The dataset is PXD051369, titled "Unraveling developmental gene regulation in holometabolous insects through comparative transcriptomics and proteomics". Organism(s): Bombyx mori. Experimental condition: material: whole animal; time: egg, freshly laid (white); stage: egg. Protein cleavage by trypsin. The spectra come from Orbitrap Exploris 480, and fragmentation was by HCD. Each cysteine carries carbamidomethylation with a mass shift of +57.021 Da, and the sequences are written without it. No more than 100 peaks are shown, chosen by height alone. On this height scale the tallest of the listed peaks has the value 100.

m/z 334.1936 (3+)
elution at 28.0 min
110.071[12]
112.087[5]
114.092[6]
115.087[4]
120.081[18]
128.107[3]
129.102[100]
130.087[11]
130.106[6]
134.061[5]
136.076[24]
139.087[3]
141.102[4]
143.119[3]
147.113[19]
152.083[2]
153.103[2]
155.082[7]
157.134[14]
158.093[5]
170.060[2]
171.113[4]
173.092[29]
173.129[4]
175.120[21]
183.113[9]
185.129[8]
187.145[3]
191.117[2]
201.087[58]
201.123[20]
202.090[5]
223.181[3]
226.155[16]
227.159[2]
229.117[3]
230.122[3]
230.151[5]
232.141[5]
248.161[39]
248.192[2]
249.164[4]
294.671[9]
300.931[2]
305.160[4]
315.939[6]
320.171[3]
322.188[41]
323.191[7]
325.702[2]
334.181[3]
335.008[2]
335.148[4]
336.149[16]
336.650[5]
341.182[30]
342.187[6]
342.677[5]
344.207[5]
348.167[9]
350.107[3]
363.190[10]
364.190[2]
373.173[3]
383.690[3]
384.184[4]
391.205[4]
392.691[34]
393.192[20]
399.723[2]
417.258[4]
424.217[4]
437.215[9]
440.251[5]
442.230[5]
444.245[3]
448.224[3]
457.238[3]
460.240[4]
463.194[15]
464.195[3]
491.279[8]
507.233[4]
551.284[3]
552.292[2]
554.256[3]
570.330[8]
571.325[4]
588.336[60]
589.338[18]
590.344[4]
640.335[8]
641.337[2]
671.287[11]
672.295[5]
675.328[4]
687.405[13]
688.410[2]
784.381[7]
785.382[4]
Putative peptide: LAEVPKDTK
Match confidence: 0.99
Runners-up: n/a
Modified residues: none | Calculated monoisotopic mass: 999.5601 Da | Mass error: -1.1 ppm | Protein match: V-type proton ATPase subunit E (732990, Q1HPS9) | Species: Bombyx mori
Ion assignments:
y1-H2O	129.10
y1-NH3	130.09
y1-H2O+i	130.11
y1	147.11
a2	157.13
y3-H2O^2	173.09
b2	185.13
y2-H2O	230.15
y2	248.16
y2+i	249.16
y5^2	294.67
internal PKD	341.18
internal PKD+i	342.19
y6^2	344.21
y3	363.19
y3+i	364.19
y7-H2O^2	399.72
internal VPKD	440.25
internal PKDT	442.23
y8^2	444.25
y4	491.28
y5-H2O	570.33
y5	588.34
y5+i	589.34
y5+2i	590.34
y6	687.41
y6+i	688.41